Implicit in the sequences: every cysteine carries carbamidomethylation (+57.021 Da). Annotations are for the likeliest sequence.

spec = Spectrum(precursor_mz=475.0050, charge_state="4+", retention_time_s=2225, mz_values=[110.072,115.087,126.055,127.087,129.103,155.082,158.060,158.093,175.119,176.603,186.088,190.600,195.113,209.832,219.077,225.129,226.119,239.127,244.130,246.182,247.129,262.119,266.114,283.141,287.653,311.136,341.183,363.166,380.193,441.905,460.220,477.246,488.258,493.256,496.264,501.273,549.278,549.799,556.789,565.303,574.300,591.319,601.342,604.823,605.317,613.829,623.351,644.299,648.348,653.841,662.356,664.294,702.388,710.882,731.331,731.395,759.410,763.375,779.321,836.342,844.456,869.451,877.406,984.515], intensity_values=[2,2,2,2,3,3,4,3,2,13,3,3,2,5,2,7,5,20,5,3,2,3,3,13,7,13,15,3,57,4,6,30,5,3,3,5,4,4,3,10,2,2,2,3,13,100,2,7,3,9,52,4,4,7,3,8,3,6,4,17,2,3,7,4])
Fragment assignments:
- H immonium, 110.072
- int. GP-CO, 127.087
- int. GP, 155.082
- int. QG-CO, 158.093
- int. QG, 186.088
- int. PP, 195.113
- b2, 226.119
- y2, 244.130
- b3-NH3, 266.114
- b3, 283.141
- y3, 341.183
- b4-NH3, 363.166
- b4, 380.193
- y12+++, 441.905
- b5-NH3, 460.220
- b5, 477.246
- int. PQGGR, 496.264
- y9++, 501.273
- y10-NH3++, 556.789
- y10++, 565.303
- b6, 574.300
- y11-NH3++, 605.317
- y11++, 613.829
- y12-NH3++, 653.841
- y12++, 662.356
- y13++, 710.882
- y6, 731.395
- y14++, 759.410
- y9-NH3, 984.515
Best match: PQGPPPPPQGGRPHRPPQ
Conf.: confident
Modifications: none
Monoisotopic mass: 1895.9867 Da
Share of listed intensity explained: 68%
Bonds covered: 11 of 17
Source protein: Basic salivary proline-rich protein 3 (PRB3, Q04118)
Residues: 329-346
Taxon: Homo sapiens
Observed mass: 1895.991 Da
Stretches of unproven order: P1-Q2, G10-R12, P13-R15, P17-Q18

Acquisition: Sample source (organism): Homo sapiens. Frag. method: HCD.